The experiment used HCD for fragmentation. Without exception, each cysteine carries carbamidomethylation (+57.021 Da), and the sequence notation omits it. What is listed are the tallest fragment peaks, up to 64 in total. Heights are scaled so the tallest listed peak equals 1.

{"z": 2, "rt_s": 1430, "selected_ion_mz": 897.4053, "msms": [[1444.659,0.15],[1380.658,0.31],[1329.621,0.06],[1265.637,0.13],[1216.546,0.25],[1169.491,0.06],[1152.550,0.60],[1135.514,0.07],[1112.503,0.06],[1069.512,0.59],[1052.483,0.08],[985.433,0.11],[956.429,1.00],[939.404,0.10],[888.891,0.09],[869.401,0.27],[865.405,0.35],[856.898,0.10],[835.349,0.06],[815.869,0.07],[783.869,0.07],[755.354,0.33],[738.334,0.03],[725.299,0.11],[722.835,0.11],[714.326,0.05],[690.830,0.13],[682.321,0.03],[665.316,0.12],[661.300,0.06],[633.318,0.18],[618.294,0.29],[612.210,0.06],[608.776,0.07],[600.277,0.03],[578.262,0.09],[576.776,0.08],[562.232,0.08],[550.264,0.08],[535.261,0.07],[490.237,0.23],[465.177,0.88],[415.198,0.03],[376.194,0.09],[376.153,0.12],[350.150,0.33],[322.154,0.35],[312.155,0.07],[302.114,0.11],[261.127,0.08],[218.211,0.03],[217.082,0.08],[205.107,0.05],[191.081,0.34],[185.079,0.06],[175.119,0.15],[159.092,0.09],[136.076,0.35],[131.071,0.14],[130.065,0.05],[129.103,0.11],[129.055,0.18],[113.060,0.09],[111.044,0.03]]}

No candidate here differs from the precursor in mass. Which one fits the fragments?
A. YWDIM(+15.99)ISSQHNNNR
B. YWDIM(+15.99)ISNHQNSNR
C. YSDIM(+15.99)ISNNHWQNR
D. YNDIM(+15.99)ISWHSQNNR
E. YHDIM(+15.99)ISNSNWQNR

YWDIM(+15.99)ISNHQNSNR, option B. Match counts for b and y ions: 16 for A, 20 for B, 2 for C, 4 for D and 2 for E.

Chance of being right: 99%
Labelled peaks: 956.429 (y8), 465.177 (b3), 1152.550 (y10-CH4SO), 1069.512 (y9), 136.076 (imm Y), 322.154 (a2), 865.405 (p-CH4SO^2+), 350.150 (b2), 755.354 (y6), 1380.658 (y12-CH4SO), 618.294 (y5), 869.401 (y7), 1216.546 (y10), 490.237 (y4), 633.318 (y11-CH4SO^2+), 175.119 (y1), 1444.659 (y12), 1265.637 (y11-CH4SO), 690.830 (y12-CH4SO^2+), 665.316 (y11^2+), 376.153 (internal DIM(+15.99)), 302.114 (internal WD), 722.835 (y12^2+), 725.299 (b5), 939.404 (y8-NH3), 376.194 (y3), 888.891 (p-NH3^2+), 578.262 (b4), 159.092 (imm W), 1052.483 (y9-NH3), 562.232 (internal WDIM(+15.99)), 261.127 (internal IM(+15.99)), 550.264 (a4), 576.776 (y10-CH4SO^2+), 815.869 (y13^2+), 535.261 (y9^2+), 783.869 (y13-CH4SO^2+), 608.776 (y10^2+), 661.300 (b5-CH4SO), 1329.621 (y11), 714.326 (y12-NH3^2+), 738.334 (y6-NH3), 415.198 (internal WDI), 600.277 (y5-H2O)